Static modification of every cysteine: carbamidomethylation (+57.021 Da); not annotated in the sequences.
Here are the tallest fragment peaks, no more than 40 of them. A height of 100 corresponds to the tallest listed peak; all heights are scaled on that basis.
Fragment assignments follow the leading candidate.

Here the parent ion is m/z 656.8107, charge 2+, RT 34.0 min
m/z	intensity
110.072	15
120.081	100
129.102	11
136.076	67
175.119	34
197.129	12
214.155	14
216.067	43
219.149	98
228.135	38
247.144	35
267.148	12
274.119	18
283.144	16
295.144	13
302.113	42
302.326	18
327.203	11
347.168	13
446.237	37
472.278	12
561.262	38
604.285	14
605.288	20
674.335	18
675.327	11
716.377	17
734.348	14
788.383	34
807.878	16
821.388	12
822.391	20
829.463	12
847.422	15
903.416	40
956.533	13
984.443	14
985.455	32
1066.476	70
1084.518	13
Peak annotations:
ion	m/z
y1	175.119
y3	347.168
y4	446.237
y5	561.262
y6	674.335
y7	788.383
y8	903.416
y9	1066.476
b2	247.144
b6-18	734.348
a2	219.149
internal NI	228.135
Imm-F	120.081
Imm-Y	136.076
Candidates: {"VFYDNIDVGDR": 0.50, "VFYDNLDVGDR": 0.50}
The I/L forms fit the peaks equally well.
Measured neutral mass: 1311.607 Da

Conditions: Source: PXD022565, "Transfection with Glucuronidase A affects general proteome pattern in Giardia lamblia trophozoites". Organism(s): Giardia duodenalis assemblage B. The study tests how stable transfection with a plasmid expressing a foreign gene (E. coli glucuronidase A, GusA, with a puromycin resistance marker) changes the whole proteome of Giardia lamblia WBC6 trophozoites. Untransfected and GusA-transfected trophozoites were compared by label-free shotgun proteomics with three biological replicates each and three repeat injections. Recorded for this sample: strain: WBC6; material: trophozoites; genotype: wild type (untransfected); medium: modified TYI-S-33. Digested with trypsin. Measured on Q Exactive HF (HCD).